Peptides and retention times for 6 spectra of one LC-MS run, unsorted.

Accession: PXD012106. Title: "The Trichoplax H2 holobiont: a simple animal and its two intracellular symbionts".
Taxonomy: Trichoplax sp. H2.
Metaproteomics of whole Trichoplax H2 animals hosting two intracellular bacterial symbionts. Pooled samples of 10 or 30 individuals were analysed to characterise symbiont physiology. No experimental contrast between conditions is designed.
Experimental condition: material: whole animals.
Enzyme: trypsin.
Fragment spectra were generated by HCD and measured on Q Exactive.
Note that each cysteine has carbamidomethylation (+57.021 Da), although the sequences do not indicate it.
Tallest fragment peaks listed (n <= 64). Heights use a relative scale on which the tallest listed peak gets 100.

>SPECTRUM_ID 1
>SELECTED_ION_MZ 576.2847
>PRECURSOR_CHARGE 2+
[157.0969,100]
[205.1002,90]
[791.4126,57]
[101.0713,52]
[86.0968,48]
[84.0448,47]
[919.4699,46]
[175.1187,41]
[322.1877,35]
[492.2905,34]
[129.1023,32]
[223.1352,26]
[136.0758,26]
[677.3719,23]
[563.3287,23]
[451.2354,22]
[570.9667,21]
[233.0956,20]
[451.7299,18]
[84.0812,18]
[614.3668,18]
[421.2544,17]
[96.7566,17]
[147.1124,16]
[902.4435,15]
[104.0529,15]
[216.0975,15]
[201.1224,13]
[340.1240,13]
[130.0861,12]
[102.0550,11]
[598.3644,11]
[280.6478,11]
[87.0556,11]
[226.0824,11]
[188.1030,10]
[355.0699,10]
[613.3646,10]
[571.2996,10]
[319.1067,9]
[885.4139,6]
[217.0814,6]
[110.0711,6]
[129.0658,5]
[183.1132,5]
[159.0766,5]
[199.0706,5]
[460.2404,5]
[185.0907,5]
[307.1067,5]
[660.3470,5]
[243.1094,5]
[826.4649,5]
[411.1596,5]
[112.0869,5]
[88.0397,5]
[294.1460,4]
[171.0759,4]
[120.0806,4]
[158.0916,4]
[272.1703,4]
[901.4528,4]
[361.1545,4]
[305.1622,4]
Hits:
#1 TMQNNAAVFR	99%
Ion assignments:
m/z 175.1187: y1
m/z 322.1877: y2
m/z 421.2544: y3
m/z 492.2905: y4
m/z 563.3287: y5
m/z 677.3719: y6
m/z 791.4126: y7
m/z 919.4699: y8
m/z 460.2404: y8++
m/z 233.0956: b2
m/z 361.1545: b3
m/z 158.0916: y1-NH3
m/z 305.1622: y2-NH3
m/z 660.3470: y6-NH3
m/z 902.4435: y8-NH3
m/z 451.7299: y8-NH3++
m/z 205.1002: a2
m/z 243.1094: internal QN
m/z 84.0448: imm. Q-NH3
m/z 87.0556: imm. N
m/z 101.0713: imm. Q
m/z 104.0529: imm. M
m/z 112.0869: imm. R-NH3
m/z 120.0806: imm. F
Eluted at 80.7 min

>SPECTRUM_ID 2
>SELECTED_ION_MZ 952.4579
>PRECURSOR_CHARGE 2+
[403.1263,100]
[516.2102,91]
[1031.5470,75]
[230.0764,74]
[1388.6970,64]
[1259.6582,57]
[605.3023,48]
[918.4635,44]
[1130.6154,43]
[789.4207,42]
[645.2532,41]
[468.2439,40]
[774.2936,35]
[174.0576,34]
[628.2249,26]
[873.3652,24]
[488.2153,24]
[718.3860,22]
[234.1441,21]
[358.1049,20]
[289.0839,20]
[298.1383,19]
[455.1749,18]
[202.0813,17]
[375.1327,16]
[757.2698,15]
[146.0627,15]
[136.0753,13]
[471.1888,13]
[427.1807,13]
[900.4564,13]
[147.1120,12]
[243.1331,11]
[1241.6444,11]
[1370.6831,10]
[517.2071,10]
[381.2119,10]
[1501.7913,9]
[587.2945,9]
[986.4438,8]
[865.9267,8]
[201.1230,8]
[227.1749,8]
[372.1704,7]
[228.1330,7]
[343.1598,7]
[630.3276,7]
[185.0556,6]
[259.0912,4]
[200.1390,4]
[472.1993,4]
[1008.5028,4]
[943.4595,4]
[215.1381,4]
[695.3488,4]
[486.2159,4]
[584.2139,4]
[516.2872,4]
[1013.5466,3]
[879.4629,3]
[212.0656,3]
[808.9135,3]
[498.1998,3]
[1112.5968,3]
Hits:
#1 (+42.01)-MDNLEEVLEALHSFSK	99%
Ion assignments:
m/z 147.1120: y1
m/z 234.1441: y2
m/z 381.2119: y3
m/z 468.2439: y4
m/z 605.3023: y5
m/z 718.3860: y6
m/z 789.4207: y7
m/z 918.4635: y8
m/z 1031.5470: y9
m/z 1130.6154: y10
m/z 1259.6582: y11
m/z 630.3276: y11++
m/z 1388.6970: y12
m/z 1501.7913: y13
m/z 865.9267: y15++
m/z 174.0576: b1
m/z 289.0839: b2
m/z 403.1263: b3
m/z 516.2102: b4
m/z 645.2532: b5
m/z 774.2936: b6
m/z 873.3652: b7
m/z 986.4438: b8
m/z 587.2945: y5-H2O
m/z 900.4564: y8-H2O
m/z 1013.5466: y9-H2O
m/z 1112.5968: y10-H2O
m/z 1241.6444: y11-H2O
m/z 1370.6831: y12-H2O
m/z 498.1998: b4-H2O
m/z 628.2249: b5-NH3
m/z 757.2698: b6-NH3
m/z 146.0627: a1
m/z 375.1327: a3
m/z 488.2153: a4
m/z 200.1390: internal NL-CO
m/z 202.0813: internal DN-CO
m/z 215.1381: internal LE-CO
m/z 228.1330: internal NL
m/z 230.0764: internal DN
m/z 243.1331: internal LE
m/z 259.0912: internal EE
m/z 343.1598: internal DNL
m/z 472.1993: internal DNLE
m/z 486.2159: internal NLEE
Eluted at 423.1 min

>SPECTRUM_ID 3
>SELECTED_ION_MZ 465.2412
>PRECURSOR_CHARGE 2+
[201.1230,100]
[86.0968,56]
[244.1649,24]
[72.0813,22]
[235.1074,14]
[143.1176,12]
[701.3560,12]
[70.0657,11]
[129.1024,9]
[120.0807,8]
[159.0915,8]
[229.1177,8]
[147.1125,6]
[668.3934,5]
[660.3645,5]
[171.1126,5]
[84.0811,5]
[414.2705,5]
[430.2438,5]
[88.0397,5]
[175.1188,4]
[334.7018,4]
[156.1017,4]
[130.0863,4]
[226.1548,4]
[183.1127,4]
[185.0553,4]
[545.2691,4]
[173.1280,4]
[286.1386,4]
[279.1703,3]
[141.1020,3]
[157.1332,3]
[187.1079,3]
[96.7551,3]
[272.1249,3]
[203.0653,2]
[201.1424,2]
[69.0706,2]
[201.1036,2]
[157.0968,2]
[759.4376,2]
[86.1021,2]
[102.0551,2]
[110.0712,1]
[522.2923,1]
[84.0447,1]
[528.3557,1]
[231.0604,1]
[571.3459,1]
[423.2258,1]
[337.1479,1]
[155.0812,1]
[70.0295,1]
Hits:
#1 DIGVDWPK	99%
Ion assignments:
m/z 147.1125: y1
m/z 244.1649: y2
m/z 430.2438: y3
m/z 545.2691: y4
m/z 701.3560: y6
m/z 229.1177: b2
m/z 286.1386: b3
m/z 129.1024: y1-H2O
m/z 130.0863: y1-NH3
m/z 226.1548: y2-H2O
m/z 88.0397: a1
m/z 201.1230: a2
m/z 143.1176: internal IG-CO
m/z 157.0968: internal GV
m/z 171.1126: internal IG
m/z 272.1249: internal GVD
m/z 70.0657: imm. P
m/z 72.0813: imm. V
m/z 84.0811: imm. K-NH3
m/z 86.0968: imm. L/I
m/z 159.0915: imm. W
Eluted at 187.9 min

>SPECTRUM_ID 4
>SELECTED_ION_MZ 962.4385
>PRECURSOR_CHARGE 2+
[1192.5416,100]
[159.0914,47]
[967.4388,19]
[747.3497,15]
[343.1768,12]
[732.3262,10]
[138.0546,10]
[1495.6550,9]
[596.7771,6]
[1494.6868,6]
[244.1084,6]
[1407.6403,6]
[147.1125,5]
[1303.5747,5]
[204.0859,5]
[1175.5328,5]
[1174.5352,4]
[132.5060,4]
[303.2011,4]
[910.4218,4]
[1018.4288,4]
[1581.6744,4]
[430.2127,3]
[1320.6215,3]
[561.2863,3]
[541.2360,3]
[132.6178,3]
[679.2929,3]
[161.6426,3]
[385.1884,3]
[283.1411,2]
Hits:
#1 VGWSSSQPQGYGEEEGVK	99%
Ion assignments:
m/z 147.1125: y1
m/z 303.2011: y3
m/z 561.2863: y5
m/z 747.3497: y7
m/z 910.4218: y8
m/z 967.4388: y9
m/z 1192.5416: y11
m/z 596.7771: y11++
m/z 1320.6215: y12
m/z 1407.6403: y13
m/z 1494.6868: y14
m/z 1581.6744: y15
m/z 343.1768: b3
m/z 430.2127: b4
m/z 732.3262: b7
m/z 1174.5352: y11-H2O
m/z 1175.5328: y11-NH3
m/z 1303.5747: y12-NH3
m/z 244.1084: internal GW
m/z 283.1411: internal PQG
m/z 159.0914: imm. W
Eluted at 132.6 min

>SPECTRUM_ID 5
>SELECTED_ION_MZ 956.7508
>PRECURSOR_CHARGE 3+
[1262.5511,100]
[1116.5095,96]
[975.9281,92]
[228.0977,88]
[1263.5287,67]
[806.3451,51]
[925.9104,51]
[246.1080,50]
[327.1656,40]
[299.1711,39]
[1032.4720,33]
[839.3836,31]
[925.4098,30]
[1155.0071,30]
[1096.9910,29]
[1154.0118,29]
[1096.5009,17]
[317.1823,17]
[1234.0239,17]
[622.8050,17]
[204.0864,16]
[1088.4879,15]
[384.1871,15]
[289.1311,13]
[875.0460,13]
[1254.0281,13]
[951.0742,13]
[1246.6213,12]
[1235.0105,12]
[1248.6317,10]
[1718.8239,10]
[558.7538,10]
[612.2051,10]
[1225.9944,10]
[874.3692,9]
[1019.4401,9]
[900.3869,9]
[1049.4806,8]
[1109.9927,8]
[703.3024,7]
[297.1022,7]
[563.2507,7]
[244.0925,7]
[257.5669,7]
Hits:
#1 TGSVGCDQITGDCLCKPNVGGELCDR	99%
Ion assignments:
m/z 563.2507: y4
m/z 806.3451: y7
m/z 1116.5095: y10
m/z 558.7538: y10++
m/z 622.8050: y11++
m/z 839.3836: y14++
m/z 975.9281: y17++
m/z 1032.4720: y18++
m/z 1096.5009: y19++
m/z 1154.0118: y20++
m/z 1234.0239: y21++
m/z 1262.5511: y22++
m/z 875.0460: y23+++
m/z 246.1080: b3
m/z 1019.4401: b10
m/z 925.4098: b17++
m/z 1254.0281: y22-NH3++
m/z 228.0977: b3-H2O
m/z 327.1656: b4-H2O
m/z 384.1871: b5-H2O
m/z 900.3869: b9-H2O
m/z 951.0742: prec-NH3+++
m/z 244.0925: internal DQ
m/z 289.1311: internal CK
m/z 925.9104: b17++ 13C
Eluted at 172.1 min

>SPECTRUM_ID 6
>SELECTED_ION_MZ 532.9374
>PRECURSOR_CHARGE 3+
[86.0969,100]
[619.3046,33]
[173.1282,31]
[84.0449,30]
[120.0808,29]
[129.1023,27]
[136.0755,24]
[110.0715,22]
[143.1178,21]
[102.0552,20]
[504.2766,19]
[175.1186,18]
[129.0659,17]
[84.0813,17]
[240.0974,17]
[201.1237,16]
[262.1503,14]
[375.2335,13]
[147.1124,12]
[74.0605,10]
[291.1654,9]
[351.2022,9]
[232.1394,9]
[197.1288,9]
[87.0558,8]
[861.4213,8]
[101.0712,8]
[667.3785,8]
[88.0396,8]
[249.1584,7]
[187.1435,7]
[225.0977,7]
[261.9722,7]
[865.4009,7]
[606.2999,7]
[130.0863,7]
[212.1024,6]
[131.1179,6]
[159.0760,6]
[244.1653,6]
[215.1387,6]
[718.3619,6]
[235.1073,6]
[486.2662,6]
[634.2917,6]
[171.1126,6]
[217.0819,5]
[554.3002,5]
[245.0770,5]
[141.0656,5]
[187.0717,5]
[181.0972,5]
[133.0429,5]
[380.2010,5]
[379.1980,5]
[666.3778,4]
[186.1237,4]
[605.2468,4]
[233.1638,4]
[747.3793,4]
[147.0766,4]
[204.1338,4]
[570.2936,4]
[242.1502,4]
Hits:
#1 EQLSHGLNVDEISR	99%
Ion assignments:
m/z 175.1186: y1
m/z 262.1503: y2
m/z 375.2335: y3
m/z 504.2766: y4
m/z 619.3046: y5
m/z 570.2936: y10++
m/z 486.2662: y4-H2O
m/z 240.0974: b2-H2O
m/z 634.2917: b6-H2O
m/z 747.3793: b7-H2O
m/z 861.4213: b8-H2O
m/z 102.0552: a1
m/z 84.0449: imm. E-H2O
m/z 86.0969: imm. L/I
m/z 87.0558: imm. N
m/z 88.0396: imm. D
m/z 101.0712: imm. Q
m/z 110.0715: imm. H
Eluted at 124.7 min